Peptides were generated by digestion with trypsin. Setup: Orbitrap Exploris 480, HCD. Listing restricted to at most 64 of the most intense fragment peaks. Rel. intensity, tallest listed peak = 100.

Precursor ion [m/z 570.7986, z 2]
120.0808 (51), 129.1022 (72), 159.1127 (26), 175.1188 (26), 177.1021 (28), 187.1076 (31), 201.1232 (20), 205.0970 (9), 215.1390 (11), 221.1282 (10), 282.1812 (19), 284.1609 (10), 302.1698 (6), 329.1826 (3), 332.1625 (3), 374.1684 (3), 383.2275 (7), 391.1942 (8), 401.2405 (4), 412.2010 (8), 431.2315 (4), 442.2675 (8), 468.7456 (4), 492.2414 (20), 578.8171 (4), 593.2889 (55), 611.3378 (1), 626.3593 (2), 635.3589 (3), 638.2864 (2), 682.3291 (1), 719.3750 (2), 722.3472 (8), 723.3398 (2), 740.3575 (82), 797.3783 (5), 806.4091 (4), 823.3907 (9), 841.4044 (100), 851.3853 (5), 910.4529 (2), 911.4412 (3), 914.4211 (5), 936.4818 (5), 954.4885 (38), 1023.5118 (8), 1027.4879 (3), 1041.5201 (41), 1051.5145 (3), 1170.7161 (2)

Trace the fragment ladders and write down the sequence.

A precursor at m/z 570.7986 with charge 2+ means a neutral mass of 1139.583 Da.

y-ion ladder, read starting at the C-terminus, from H2O plus a proton (19.018):
y1 175.1188: +156.1010 = R
y3 391.1942: +216.0754 = tentatively C + L/I, or D + T, or E + S, order unknown
y4 492.2414: +101.0472 = T
y5 593.2889: +101.0475 = T
y6 740.3575: +147.0686 = F
y7 841.4044: +101.0469 = T
y8 954.4885: +113.0841 = L/I
y9 1041.5201: +87.0316 = S
From the last y ion to the intact peptide (MH+): 99.07 = V

b fragments, read from the N-terminus, starting with one proton (1.007):
b2 187.1076: +186.1003 = tentatively S + V, order unknown
b4 401.2405: +214.1329 = tentatively L/I + T, order unknown

Partial sequence: VSLTFTT(216.0754 Da)R. L = Leu or Ile.

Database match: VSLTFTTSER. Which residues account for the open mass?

216.0754 Da is SE, whose residues add up to 216.075.
Peptide mass: 1139.582 Da (calculated).

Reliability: 0.99
Fragment annotation: y_1 = 175.1188, y_3 = 391.1942, y_4 = 492.2414, y_5 = 593.2889, y_6 = 740.3575, y_7 = 841.4044, y_8 = 954.4885, y_9 = 1041.5201, b_2 = 187.1076, b_4 = 401.2405, y_3-NH3 = 374.1684, y_6-H2O = 722.3472, y_7-H2O = 823.3907, y_7-H2O²⁺ = 412.2010, y_8-H2O = 936.4818, y_8-H2O²⁺ = 468.7456, y_9-H2O = 1023.5118, b_3-H2O = 282.1812, b_4-H2O = 383.2275, a_2 = 159.1127, SL internal = 201.1232, LT internal = 215.1390, SLT-H2O internal = 284.1609, SLT internal = 302.1698, imm. F = 120.0808